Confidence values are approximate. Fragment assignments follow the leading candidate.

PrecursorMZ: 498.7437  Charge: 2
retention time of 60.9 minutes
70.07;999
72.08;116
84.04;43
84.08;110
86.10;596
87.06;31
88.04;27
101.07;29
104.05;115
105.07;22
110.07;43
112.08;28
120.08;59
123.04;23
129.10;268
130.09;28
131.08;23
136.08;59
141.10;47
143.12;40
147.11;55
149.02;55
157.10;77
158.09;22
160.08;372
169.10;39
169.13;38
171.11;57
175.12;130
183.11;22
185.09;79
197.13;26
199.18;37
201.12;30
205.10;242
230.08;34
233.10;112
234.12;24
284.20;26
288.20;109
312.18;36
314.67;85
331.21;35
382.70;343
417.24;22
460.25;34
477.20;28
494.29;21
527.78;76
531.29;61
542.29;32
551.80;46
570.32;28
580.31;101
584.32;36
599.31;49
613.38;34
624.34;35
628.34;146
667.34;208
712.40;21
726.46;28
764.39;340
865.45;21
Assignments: {"y1 +R": 175.12, "y2 +I": 288.20, "y3 +E": 417.24, "y4 +Y": 580.31, "y5 +S": 667.34, "y6 +P": 764.39, "y6^2": 382.70, "y7 +T": 865.45, "b2 +MT": 233.10, "y1-NH3": 158.09, "a2": 205.10, "int PS-CO": 157.10, "int PS": 185.09, "int PSYE": 477.20, "P immonium": 70.07, "E-H2O immonium": 84.04, "L/I immonium": 86.10, "M immonium": 104.05, "Y immonium": 136.08}
Proposed peptide: MTPSYEIR
How sure: 99%
Runners-up: n/a
Formula: C43H69N11O14S | Precursor mass error: -1.8 ppm | Share of listed intensity explained: 59% | Bonds covered: 7 of 7 | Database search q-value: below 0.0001 | Protein: ATP-dependent RNA helicase A (DHX9, Q08211) | Observed mass: 995.473 Da

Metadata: Species in the dataset: Homo sapiens and Mus musculus. The sample was digested using trypsin. These spectra were measured on Q Exactive.